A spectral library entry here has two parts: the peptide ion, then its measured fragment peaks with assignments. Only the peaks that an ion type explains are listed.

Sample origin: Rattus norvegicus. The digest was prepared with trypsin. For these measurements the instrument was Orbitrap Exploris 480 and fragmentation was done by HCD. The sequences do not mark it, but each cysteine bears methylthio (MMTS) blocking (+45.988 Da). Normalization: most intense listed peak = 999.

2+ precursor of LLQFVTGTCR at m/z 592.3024
120.081	274	immonium F
175.119	264	y1
199.180	759	a2
227.175	346	b2
355.234	262	b3
470.211	488	y8-H2O++
482.184	261	y4
583.230	713	y5
682.300	622	y6
829.367	999	y7
940.394	178	y8-NH3
957.428	746	y8
P(correct): 0.99

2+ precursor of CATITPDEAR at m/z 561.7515
122.010	40	a1
175.119	60	y1
187.144	206	int TI-CO
193.046	243	a2
197.129	24	int TI-H2O
215.139	148	int TI
221.041	289	b2
246.156	116	y2
294.143	77	y5++
304.078	272	b3-H2O
316.185	48	int TIT
322.089	286	b3
344.667	73	y6++
375.196	107	y3
417.161	77	b4-H2O
442.726	120	y8-H2O++
478.248	31	y9-H2O++
490.224	56	y4
518.213	25	b5-H2O
536.225	35	b5
587.278	784	y5
688.325	999	y6
801.408	330	y7
902.456	248	y8
P(correct): 0.99

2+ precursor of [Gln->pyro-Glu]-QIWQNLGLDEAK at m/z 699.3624
129.102	128	y1-H2O
130.086	83	y1-NH3
147.113	166	y1
159.092	999	immonium W
197.128	91	a2
200.140	44	y2-H2O
201.124	55	y2-NH3
218.150	188	y2
228.135	73	int NL
243.108	97	int QN
315.145	256	int WQ
329.183	78	y3-H2O
347.193	90	y3
383.208	52	a3
411.203	256	b3
428.232	78	int IWQ
429.186	112	int WQN
462.219	211	y4
485.254	88	y9-H2O++
539.262	94	b4
575.305	126	y5
578.784	71	y10-NH3++
587.304	61	y10++
632.325	855	y6
636.281	53	b5-NH3
653.301	132	b5
690.849	65	parent-NH3++
745.409	346	y7
766.388	203	b6
842.425	135	y8-NH3
859.452	665	y8
969.505	48	y9-H2O
970.485	350	y9-NH3
987.509	207	y9
P(correct): 0.99

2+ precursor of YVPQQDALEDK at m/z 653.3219
129.102	105	y1-H2O
130.086	23	y1-NH3
136.076	256	immonium Y
147.113	59	y1
198.123	27	int PQ-CO
226.118	131	int PQ
235.144	390	a2
262.140	67	y2
263.139	95	b2
354.176	34	int PQQ
391.183	22	y3
464.720	33	y8-H2O++
469.202	41	int PQQD
473.728	23	y8++
513.740	123	y9-NH3++
522.253	999	y9++
540.245	38	int PQQDA
575.302	59	y5
690.329	54	y6
800.378	24	y7-H2O
801.361	43	y7-NH3
818.387	164	y7
929.428	36	y8-NH3
946.448	57	y8
1043.500	441	y9
P(correct): 0.99

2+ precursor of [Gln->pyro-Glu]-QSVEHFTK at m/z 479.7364
110.071	981	immonium H
129.102	999	y1-H2O
130.086	457	y1-NH3
147.113	634	y1
248.159	317	y2
270.145	160	a3
298.139	166	b3
331.168	140	y5++
395.228	555	y3
470.731	286	parent-H2O++
532.287	642	y4
536.244	247	a5
564.238	590	b5
661.329	490	y5
711.307	381	b6
794.351	138	b7-H2O
812.354	216	b7
P(correct): 0.99